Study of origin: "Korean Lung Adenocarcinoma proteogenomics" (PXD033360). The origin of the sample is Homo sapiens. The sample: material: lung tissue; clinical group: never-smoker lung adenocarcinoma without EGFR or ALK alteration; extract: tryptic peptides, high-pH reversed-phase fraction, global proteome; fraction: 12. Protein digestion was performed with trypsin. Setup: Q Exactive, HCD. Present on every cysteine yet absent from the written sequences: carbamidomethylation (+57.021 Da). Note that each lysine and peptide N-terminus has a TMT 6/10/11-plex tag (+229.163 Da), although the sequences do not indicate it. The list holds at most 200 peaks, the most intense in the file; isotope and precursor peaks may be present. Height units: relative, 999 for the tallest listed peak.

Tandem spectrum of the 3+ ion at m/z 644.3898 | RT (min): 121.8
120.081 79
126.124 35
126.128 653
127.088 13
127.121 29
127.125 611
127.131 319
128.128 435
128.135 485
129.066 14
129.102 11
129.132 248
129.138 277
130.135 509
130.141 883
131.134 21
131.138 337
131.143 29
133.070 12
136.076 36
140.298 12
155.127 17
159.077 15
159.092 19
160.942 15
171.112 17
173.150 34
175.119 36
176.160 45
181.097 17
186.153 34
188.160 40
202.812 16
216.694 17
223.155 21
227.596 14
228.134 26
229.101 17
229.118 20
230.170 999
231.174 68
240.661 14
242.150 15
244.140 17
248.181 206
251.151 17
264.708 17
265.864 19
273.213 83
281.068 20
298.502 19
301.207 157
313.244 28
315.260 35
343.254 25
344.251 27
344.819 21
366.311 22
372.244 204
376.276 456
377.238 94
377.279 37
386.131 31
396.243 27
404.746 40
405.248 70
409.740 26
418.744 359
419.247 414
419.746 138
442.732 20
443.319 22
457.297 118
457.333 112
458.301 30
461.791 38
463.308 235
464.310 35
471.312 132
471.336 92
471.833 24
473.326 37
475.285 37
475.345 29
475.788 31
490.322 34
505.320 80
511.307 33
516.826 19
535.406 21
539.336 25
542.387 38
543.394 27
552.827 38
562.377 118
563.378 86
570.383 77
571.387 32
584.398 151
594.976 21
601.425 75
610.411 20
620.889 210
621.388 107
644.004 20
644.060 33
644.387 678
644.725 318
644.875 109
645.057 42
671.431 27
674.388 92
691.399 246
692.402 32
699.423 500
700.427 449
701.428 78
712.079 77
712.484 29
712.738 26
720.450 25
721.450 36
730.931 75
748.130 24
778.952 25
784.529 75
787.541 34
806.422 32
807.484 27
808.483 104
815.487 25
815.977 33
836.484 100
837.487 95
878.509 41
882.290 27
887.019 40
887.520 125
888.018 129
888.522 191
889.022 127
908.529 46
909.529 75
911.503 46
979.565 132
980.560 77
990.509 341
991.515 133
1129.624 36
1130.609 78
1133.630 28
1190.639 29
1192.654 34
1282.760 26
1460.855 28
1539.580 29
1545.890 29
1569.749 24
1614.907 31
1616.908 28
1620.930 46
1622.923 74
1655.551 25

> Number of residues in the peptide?
A total of 11 residues.

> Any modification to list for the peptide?
None.

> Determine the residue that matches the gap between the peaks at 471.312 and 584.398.
The separation is 113.086, consistent with leucine or isoleucine (L/I) at residue mass 113.084.

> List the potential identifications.
AAVLKPSDWEK 0.99

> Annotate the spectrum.
* 126.124 = tag reporter
* 126.128 = tag reporter
* 127.121 = tag reporter
* 127.125 = tag reporter
* 127.131 = tag reporter
* 128.128 = tag reporter
* 128.135 = tag reporter
* 129.132 = tag reporter
* 129.138 = tag reporter
* 130.135 = tag reporter
* 130.141 = tag reporter
* 131.134 = tag reporter
* 131.138 = tag reporter
* 131.143 = tag reporter
* 159.092 = imm(W)
* 230.170 = cleaved tag
* 231.174 = cleaved tag isotope
* 273.213 = a1
* 301.207 = b1
* 344.251 = a2
* 372.244 = b2
* 376.276 = y1
* 377.279 = y1 isotope
* 443.319 = a3
* 471.312 = b3
* 471.336 = b5^2+
* 505.320 = y2
* 584.398 = b4
* 620.889 = b8^2+
* 621.388 = b8^2+ isotope
* 644.387 = p^3+
* 644.725 = p^3+ isotope
* 645.057 = p^3+ 2nd isotope
* 674.388 = y7^2+
* 691.399 = y3
* 692.402 = y3 isotope
* 730.931 = y8^2+
* 806.422 = y4
* 815.977 = y10^2+
* 990.509 = y6
* 991.515 = y6 isotope
* 1460.855 = y8

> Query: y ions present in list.
y1, y2, y3, y4, y6, y7, y8 and y10.

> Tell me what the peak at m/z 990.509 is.
The signal at m/z 990.509 corresponds to y6, namely the last 6 residues (PSDWEK), charge 1+.

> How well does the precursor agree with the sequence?
Computed m/z 644.3905, giving -1.1 ppm error.